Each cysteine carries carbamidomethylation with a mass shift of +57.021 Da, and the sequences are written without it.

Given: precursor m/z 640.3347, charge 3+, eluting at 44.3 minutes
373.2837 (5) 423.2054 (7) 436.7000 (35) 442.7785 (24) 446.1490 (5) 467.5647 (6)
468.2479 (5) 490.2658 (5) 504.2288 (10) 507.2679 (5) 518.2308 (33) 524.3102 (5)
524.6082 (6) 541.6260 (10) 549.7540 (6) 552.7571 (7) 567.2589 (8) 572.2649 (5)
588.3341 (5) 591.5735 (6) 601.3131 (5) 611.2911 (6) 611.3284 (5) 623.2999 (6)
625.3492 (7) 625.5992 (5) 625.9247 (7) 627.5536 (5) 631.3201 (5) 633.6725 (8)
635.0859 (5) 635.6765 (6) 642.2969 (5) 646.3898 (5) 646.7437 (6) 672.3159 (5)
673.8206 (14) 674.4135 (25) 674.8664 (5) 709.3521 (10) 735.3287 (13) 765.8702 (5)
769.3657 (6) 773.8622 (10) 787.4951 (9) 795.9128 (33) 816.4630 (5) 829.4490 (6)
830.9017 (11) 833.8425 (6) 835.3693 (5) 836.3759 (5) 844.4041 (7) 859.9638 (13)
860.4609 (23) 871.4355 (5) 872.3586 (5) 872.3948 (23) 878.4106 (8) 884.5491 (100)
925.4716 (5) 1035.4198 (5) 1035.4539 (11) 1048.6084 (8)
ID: AEKENYHYPITAELLK
Certainty: high, 99%
Chemical formula: C88H135N21O27 | Precursor error: -0.7 ppm | Bonds covered: 11 of 15 | Precursor neutral mass: 1917.982 Da | Residues the ladder does not order: A1-E2, E4-N5, L14-K16
Ions assigned:
m/z 373.2837: y3
m/z 436.7000: b7^2
m/z 442.7785: y8^2
m/z 518.2308: b8^2
m/z 524.3102: y9^2
m/z 572.2649: b5
m/z 623.2999: b10^2
m/z 673.8206: b11^2
m/z 674.4135: y6
m/z 709.3521: b12^2
m/z 735.3287: b6
m/z 773.8622: b13^2
m/z 787.4951: y7
m/z 795.9128: y13^2
m/z 859.9638: y14^2
m/z 860.4609: y14^2 isotope
m/z 872.3948: b7
m/z 884.5491: y8
m/z 1035.4539: b8

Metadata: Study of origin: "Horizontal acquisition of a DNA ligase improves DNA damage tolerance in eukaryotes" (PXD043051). The sample is from Adineta vaga. Sample details: material: whole animal soluble protein extract. Enzyme used for proteolysis: trypsin. Data acquired on timsTOF Pro.